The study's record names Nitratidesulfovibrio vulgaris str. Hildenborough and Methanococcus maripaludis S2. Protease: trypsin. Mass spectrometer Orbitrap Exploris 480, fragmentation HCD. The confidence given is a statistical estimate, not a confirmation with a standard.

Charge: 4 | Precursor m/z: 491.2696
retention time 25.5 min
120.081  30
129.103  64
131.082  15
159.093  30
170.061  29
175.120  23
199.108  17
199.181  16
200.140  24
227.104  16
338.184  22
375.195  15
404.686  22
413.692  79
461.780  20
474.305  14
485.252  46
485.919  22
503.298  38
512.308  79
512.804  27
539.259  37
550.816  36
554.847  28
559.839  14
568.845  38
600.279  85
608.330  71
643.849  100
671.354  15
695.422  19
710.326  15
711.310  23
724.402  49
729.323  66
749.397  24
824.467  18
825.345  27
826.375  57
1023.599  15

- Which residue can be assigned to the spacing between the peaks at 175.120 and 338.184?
  The gap equals 163.064 and corresponds to tyrosine (Y), which has a residue mass of 163.063.

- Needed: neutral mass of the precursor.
  In daltons, 1961.049, from (m/z − 1.00728) × 4.

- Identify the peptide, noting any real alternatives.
  AKELAGRPVTLPEDFYR
Reliability: firm

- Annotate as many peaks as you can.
  F immonium (120.081), y1 (175.120), PE-CO internal (199.108), b2 (200.140), PE internal (227.104), y2 (338.184), y6-H2O^2+ (404.686), y6^2+ (413.692), b9^2+ (461.780), y3 (485.252), b10-H2O^2+ (503.298), b10^2+ (512.308), b11-H2O^2+ (559.839), b11^2+ (568.845), y4 (600.279), y5-H2O (711.310), y5 (729.323), y6 (826.375), b10 (1023.599)

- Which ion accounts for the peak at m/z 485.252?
  The ion y3 gives the peak at m/z 485.252; it corresponds to the last 3 residues (FYR), charge 1+.

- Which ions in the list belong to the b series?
  b2, b9, b10 and b11.

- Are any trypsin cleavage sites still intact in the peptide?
  1: after K2.